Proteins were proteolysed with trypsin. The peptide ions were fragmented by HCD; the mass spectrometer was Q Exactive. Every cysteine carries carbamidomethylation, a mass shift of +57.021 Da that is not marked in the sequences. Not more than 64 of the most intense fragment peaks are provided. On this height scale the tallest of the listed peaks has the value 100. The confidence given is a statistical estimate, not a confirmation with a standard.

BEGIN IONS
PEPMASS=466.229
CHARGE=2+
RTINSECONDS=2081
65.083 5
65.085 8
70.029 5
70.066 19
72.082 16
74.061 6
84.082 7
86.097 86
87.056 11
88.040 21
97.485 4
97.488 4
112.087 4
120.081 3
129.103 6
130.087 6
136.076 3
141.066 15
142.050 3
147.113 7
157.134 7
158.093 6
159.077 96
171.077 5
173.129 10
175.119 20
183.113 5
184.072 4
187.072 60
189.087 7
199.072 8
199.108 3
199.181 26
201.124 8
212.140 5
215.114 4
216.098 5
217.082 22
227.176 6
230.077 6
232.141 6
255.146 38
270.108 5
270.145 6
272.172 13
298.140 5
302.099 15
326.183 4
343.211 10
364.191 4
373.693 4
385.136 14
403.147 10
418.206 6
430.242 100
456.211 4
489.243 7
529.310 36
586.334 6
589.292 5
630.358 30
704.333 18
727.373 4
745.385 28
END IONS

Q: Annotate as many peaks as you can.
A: imm(P) (70.066) | imm(V) (72.082) | imm(T) (74.061) | a1 (88.040) | imm(R-NH3) (112.087) | y1-NH3 (158.093) | a2 (159.077) | internal TV-CO (173.129) | y1 (175.119) | internal TV-H2O (183.113) | b2 (187.072) | internal DT-CO (189.087) | internal DT-H2O (199.072) | internal TV (201.124) | internal DT (217.082) | y2-NH3 (255.146) | y2 (272.172) | b3 (302.099) | y3-NH3 (326.183) | y3 (343.211) | y7-H2O^2+ (364.191) | b4-H2O (385.136) | b4 (403.147) | y4 (430.242) | y5 (529.310) | y6 (630.358) | y7-H2O (727.373) | y7 (745.385)

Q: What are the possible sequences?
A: DADTVSAPR
Match probability: 99%

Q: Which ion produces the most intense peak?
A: At m/z 430.242 the ion is y4, which denotes the last 4 residues (SAPR), charge 1+.